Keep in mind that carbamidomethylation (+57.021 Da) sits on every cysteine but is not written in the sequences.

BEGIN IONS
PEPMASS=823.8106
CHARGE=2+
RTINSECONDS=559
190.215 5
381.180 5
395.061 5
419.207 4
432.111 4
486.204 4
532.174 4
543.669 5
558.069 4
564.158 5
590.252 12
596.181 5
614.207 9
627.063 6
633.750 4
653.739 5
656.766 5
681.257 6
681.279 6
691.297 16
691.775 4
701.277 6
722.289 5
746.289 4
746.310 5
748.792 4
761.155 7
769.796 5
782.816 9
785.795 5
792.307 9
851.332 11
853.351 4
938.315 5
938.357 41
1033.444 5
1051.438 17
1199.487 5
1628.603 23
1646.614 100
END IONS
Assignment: SCSNM[Oxidation]LSCTGNEDR, 90%
Mass error: -3.9 ppm
Explained intensity: 57%
Backbone bonds with an ion: 6 of 13
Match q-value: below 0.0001
Order not fixed by the main ion series: S1-S3, N4-M5, G10-R14
Annotation:
m/z 1646.614: p
m/z 938.357: y8
m/z 1051.438: y9
m/z 691.297: y6
m/z 590.252: y5
m/z 851.332: y7
m/z 656.766: y11^2+
m/z 1033.444: y9-H2O
m/z 938.315: b8-H2O
m/z 596.181: b5
m/z 432.111: b4-NH3
m/z 691.775: y12-NH3^2+

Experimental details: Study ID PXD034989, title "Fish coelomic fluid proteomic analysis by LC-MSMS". Digestion enzyme: trypsin. Analysis was carried out on timsTOF Pro.